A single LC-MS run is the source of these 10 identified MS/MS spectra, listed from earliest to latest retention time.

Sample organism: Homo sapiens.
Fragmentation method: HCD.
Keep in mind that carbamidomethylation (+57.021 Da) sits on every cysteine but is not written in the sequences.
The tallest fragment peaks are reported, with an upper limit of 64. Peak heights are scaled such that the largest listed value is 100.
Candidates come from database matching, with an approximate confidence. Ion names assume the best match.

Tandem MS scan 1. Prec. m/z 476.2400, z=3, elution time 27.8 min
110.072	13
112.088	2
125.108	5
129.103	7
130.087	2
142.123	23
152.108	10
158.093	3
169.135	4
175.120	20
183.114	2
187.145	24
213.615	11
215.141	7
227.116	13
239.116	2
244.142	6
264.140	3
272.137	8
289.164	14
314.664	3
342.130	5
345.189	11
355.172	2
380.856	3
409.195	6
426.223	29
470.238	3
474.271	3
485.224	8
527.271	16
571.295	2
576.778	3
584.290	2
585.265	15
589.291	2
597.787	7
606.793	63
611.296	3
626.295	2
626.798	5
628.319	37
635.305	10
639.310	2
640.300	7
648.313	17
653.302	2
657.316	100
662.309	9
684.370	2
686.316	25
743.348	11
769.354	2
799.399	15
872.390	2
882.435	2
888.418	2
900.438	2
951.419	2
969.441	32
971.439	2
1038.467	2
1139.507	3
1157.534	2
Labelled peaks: y1 = 175.120, y2 = 289.164, y3 = 426.223, y3²⁺ = 213.615, y4 = 527.271, y4²⁺ = 264.140, y5 = 628.319, y5²⁺ = 314.664, y6 = 743.348, y7 = 872.390, y8 = 969.441, y8²⁺ = 485.224, y10²⁺ = 606.793, y11²⁺ = 657.316, b2 = 215.141, b6 = 684.370, b7 = 799.399, b8 = 900.438, b11²⁺ = 626.798, y1-NH3 = 158.093, y2-NH3 = 272.137, y3-NH3 = 409.195, y5-NH3 = 611.296, y10-H2O²⁺ = 597.787, y11-H2O²⁺ = 648.313, b8-H2O = 882.435, a2 = 187.145, precursor-H2O³⁺ = 470.238, internal TH = 239.116, internal SR = 244.142, internal PED = 342.130, internal TSR = 345.189, H immonium = 110.072, R-NH3 immonium = 112.088
Suggested sequence: LTSRPEDTTHNR
Match probability: 99%
Share of listed intensity explained: 75%
Stretches of unproven order: S3-R4

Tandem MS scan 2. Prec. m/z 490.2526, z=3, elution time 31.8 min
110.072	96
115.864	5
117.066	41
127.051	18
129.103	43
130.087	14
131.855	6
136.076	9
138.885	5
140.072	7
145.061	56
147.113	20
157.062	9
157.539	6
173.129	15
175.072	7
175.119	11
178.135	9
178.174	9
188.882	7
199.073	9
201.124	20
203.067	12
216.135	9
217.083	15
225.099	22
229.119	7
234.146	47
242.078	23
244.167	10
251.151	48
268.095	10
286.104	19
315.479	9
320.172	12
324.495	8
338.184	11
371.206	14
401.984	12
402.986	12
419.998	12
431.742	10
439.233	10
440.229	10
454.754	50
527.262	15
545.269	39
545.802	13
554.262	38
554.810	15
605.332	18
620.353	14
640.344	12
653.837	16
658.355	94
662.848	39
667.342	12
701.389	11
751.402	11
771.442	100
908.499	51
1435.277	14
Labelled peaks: y1 = 147.113, y2 = 234.146, y3 = 371.206, y5 = 545.269, y6 = 658.355, y7 = 771.442, y8 = 908.499, y8²⁺ = 454.754, y10²⁺ = 554.810, y11²⁺ = 605.332, y12²⁺ = 662.848, b2 = 145.061, y1-H2O = 129.103, y1-NH3 = 130.087, y2-H2O = 216.135, y4-H2O = 440.229, y5-H2O = 527.262, y6-H2O = 640.344, y10-H2O²⁺ = 545.802, y12-H2O²⁺ = 653.837, b2-H2O = 127.051, b3-H2O = 242.078, a2 = 117.066, internal SS-H2O = 157.062, internal SL-CO = 173.129, internal SS = 175.072, internal N[+0.9840]T-H2O = 199.073, internal SL = 201.124, internal SN[+0.9840] = 203.067, internal N[+0.9840]T = 217.083, internal SH = 225.099, internal LH = 251.151, internal SLH-H2O = 320.172, internal SLH = 338.184, internal TSLH = 439.233, H immonium = 110.072
Suggested sequence: GSN[+0.9840]TSLHLLSSHSK
Match probability: 99%
Share of listed intensity explained: 79%
Stretches of unproven order: G1-S2, S5-L6

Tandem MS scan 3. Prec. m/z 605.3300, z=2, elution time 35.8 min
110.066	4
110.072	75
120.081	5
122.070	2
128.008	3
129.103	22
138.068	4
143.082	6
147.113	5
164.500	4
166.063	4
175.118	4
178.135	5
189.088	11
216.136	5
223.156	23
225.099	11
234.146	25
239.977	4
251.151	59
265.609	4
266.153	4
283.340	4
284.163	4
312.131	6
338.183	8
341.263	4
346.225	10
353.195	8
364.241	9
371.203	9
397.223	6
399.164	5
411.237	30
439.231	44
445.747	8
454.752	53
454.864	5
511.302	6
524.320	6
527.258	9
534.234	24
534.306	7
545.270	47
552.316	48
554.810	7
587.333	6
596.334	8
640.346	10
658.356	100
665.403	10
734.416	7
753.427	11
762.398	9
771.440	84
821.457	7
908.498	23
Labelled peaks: y1 = 147.113, y2 = 234.146, y3 = 371.203, y5 = 545.270, y6 = 658.356, y7 = 771.440, y8 = 908.498, y8²⁺ = 454.752, y10²⁺ = 554.810, b2 = 189.088, b4 = 439.231, b5 = 552.316, b6 = 665.403, y1-H2O = 129.103, y2-H2O = 216.136, y3-H2O = 353.195, y5-H2O = 527.258, y6-H2O = 640.346, y7-H2O = 753.427, y8-H2O²⁺ = 445.747, b3-H2O = 284.163, b5-H2O = 534.306, b7-H2O = 734.416, b8-H2O = 821.457, a4 = 411.237, a5 = 524.320, precursor-H2O²⁺ = 596.334, internal LH-CO = 223.156, internal SH = 225.099, internal LH = 251.151, internal SSH = 312.131, internal SLH = 338.183, internal SSHS = 399.164, H immonium = 110.072
Suggested sequence: TSLHLLSSHSK
Match probability: 90%
Share of listed intensity explained: 85%
Stretches of unproven order: none

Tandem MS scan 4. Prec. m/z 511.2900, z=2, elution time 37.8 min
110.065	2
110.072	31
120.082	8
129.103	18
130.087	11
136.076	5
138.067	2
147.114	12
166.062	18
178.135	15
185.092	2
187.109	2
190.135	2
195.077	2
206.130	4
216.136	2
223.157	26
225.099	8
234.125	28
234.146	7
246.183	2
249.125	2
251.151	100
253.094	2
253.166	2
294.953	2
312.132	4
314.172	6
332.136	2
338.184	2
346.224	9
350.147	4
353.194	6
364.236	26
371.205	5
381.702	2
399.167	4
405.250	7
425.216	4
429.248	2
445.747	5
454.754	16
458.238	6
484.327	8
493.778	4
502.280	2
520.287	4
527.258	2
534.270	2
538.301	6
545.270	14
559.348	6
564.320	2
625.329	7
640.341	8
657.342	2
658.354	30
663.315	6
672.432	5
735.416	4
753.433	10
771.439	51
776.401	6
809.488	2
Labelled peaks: y1 = 147.114, y2 = 234.146, y3 = 371.205, y4 = 458.238, y5 = 545.270, y6 = 658.354, y7 = 771.439, y8²⁺ = 454.754, b2 = 251.151, b3 = 364.236, y1-H2O = 129.103, y1-NH3 = 130.087, y2-H2O = 216.136, y3-H2O = 353.194, y5-H2O = 527.258, y6-H2O = 640.341, y7-H2O = 753.433, y8-H2O²⁺ = 445.747, b3-H2O = 346.224, a2 = 223.157, internal SH = 225.099, internal SSH = 312.132, internal SSHS = 399.167, internal LSSH = 425.216, H immonium = 110.072
Suggested sequence: LHLLSSHSK
Match probability: 90%
Share of listed intensity explained: 69%
Stretches of unproven order: none

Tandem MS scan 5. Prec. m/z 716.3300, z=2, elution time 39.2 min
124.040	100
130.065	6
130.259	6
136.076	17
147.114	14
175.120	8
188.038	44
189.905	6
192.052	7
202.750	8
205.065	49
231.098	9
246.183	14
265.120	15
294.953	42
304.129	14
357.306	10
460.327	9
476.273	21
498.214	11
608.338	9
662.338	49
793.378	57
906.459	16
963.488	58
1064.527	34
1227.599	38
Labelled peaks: y1 = 147.114, y2 = 246.183, y4 = 476.273, y6 = 662.338, y7 = 793.378, y8 = 906.459, y9 = 963.488, y10 = 1064.527, y11 = 1227.599, b2 = 205.065, b3-CH4SO = 304.129, internal ET = 231.098, internal YT = 265.120, Y immonium = 136.076
Suggested sequence: GM[+15.9949]YTGLMGETEVK
Match probability: 99%
Share of listed intensity explained: 60%
Stretches of unproven order: G1-M2, G8-E9, T10-E11

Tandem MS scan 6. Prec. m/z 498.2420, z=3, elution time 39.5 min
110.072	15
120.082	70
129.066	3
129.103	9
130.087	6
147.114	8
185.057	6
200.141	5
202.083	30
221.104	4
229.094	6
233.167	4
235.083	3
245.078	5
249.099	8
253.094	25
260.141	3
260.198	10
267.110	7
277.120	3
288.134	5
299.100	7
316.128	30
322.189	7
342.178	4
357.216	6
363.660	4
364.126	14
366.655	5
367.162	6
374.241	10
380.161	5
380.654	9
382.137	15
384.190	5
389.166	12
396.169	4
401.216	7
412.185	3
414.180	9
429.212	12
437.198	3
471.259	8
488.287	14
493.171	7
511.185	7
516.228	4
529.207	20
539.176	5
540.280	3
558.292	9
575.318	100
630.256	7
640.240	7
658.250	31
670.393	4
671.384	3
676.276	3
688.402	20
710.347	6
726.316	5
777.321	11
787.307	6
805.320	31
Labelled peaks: y1 = 147.114, y2 = 260.198, y3 = 374.241, y4 = 488.287, y5 = 575.318, y6 = 688.402, y9²⁺ = 540.280, b2 = 277.120, b3 = 414.180, b4 = 529.207, b5 = 658.250, b6 = 805.320, y1-H2O = 129.103, y1-NH3 = 130.087, y3-NH3 = 357.216, y4-NH3 = 471.259, y5-NH3 = 558.292, y6-H2O = 670.393, b3-H2O = 396.169, b5-H2O = 640.240, b6-H2O = 787.307, a5 = 630.256, a6 = 777.321, internal SN = 202.083, internal NN = 229.094, internal DE = 245.078, internal EH-H2O = 249.099, internal HD = 253.094, internal EH = 267.110, internal SNN = 316.128, internal NNL = 342.178, internal EHD-H2O = 364.126, internal EHD = 382.137, internal LSNN = 429.212, internal EHDE = 511.185, H immonium = 110.072, F immonium = 120.082
Suggested sequence: FEHDEFLSNNLK
Match probability: 99%
Share of listed intensity explained: 81%
Stretches of unproven order: F1-E2

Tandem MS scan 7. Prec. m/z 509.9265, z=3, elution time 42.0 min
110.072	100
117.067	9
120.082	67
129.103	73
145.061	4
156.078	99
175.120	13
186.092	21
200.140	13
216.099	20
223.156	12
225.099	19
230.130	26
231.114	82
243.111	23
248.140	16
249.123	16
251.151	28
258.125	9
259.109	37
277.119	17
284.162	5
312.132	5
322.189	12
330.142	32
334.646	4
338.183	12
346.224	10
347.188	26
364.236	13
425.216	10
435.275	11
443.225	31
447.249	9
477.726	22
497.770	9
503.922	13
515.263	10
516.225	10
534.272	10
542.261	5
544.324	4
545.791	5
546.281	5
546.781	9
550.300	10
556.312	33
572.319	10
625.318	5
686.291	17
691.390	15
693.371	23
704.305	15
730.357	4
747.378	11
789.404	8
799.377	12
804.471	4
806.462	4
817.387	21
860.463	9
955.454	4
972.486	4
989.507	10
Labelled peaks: y1 = 156.078, y2 = 243.111, y3 = 330.142, y4 = 443.225, y5 = 556.312, y6 = 693.371, y6²⁺ = 347.188, y7 = 806.462, y8²⁺ = 447.249, y9²⁺ = 497.770, y2-H2O = 225.099, y3-H2O = 312.132, y4-H2O = 425.216, y6-H2O²⁺ = 338.183, y10-H2O²⁺ = 545.791, y10-NH3²⁺ = 546.281, b2-H2O = 258.125, b2-NH3 = 259.109, b5-H2O = 516.225, b7-H2O = 704.305, b8-H2O = 817.387, b9-H2O²⁺ = 477.726, b10-H2O²⁺ = 534.272, a2 = 248.140, precursor-H2O³⁺ = 503.922, internal GS-CO = 117.067, internal GS = 145.061, internal NT = 216.099, internal LH-CO = 223.156, internal LH = 251.151, internal LHL = 364.236, H immonium = 110.072, F immonium = 120.082
Suggested sequence: QFGSNTSLHLLSSH
Match probability: 99%
Share of listed intensity explained: 62%
Stretches of unproven order: Q1-N5

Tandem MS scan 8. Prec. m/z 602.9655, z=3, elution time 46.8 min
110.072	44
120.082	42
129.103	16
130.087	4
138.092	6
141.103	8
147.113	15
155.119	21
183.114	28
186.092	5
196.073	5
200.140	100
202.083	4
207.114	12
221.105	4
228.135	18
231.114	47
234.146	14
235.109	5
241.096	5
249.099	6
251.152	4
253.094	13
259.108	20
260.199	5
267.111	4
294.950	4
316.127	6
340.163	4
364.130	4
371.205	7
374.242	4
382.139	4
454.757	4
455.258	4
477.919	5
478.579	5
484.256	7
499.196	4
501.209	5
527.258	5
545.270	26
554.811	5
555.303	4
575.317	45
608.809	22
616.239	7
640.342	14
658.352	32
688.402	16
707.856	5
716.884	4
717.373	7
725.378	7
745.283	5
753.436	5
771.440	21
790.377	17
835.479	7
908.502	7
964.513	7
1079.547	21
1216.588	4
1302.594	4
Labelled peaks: y1 = 147.113, y2 = 260.199, y3 = 374.242, y5 = 575.317, y6 = 688.402, y8 = 964.513, y9 = 1079.547, y10²⁺ = 608.809, y13²⁺ = 790.377, y13³⁺ = 527.258, b2 = 228.135, y1-H2O = 129.103, y1-NH3 = 130.087, a2 = 200.140, internal SN = 202.083, internal SF-CO = 207.114, internal SF = 235.109, internal EH-H2O = 249.099, internal HD = 253.094, internal EH = 267.111, internal SNN = 316.127, internal EHD-H2O = 364.130, internal EHD = 382.139, internal SFEH = 501.209, H immonium = 110.072, F immonium = 120.082
Suggested sequence: NLSFEHDEFLSNNLK
Match probability: 90%
Share of listed intensity explained: 54%
Stretches of unproven order: N1-L2, S3-E5, E8-F9, S11-N12

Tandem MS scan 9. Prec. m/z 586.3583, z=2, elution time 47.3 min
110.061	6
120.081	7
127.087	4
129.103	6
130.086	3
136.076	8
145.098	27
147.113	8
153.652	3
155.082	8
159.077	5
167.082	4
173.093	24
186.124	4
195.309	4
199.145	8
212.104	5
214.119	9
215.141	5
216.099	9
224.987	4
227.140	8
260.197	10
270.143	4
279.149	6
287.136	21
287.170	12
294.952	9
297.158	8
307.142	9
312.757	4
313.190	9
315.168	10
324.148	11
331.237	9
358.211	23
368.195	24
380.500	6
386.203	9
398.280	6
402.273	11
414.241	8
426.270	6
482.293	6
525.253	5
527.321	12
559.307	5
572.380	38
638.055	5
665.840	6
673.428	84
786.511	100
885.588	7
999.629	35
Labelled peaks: y1 = 147.113, y2 = 260.197, y3 = 331.237, y4 = 402.273, y6 = 572.380, y7 = 673.428, y8 = 786.511, y9 = 885.588, y11 = 999.629, b2 = 173.093, b4 = 287.136, b5 = 386.203, y1-H2O = 129.103, y1-NH3 = 130.086, b2-H2O = 155.082, b3-H2O = 212.104, b5-H2O = 368.195, a2 = 145.098, a5 = 358.211, internal TG = 159.077, internal GGV = 214.119, internal IT = 215.141, internal TGG = 216.099, internal GLAA = 313.190, internal TGGV = 315.168
Suggested sequence: ATGGVITGLAALK
Match probability: 99%
Share of listed intensity explained: 73%
Stretches of unproven order: A1-T2, G8-L9

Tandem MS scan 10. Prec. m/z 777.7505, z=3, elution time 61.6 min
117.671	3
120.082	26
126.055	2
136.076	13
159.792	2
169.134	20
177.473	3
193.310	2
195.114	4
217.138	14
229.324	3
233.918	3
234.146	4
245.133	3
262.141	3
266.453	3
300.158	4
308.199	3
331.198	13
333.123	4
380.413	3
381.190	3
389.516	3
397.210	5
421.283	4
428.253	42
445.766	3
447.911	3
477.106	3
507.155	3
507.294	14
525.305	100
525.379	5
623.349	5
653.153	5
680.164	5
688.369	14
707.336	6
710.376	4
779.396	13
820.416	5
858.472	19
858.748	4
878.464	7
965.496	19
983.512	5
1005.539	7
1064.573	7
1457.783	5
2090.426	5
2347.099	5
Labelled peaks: y2 = 234.146, y3 = 331.198, y4 = 428.253, y5 = 525.305, y6 = 688.369, y8 = 858.472, y9 = 1005.539, b2 = 245.133, y5-H2O = 507.294, a2 = 217.138, internal PP = 195.114, internal PPL = 308.199, internal PPLL = 421.283, F immonium = 120.082, Y immonium = 136.076
Suggested sequence: LMPPLLSDSSVSVFGLYPPPSK
Match probability: 90%
Share of listed intensity explained: 60%
Stretches of unproven order: L1-M2, P3-V13, G15-L16, S21-K22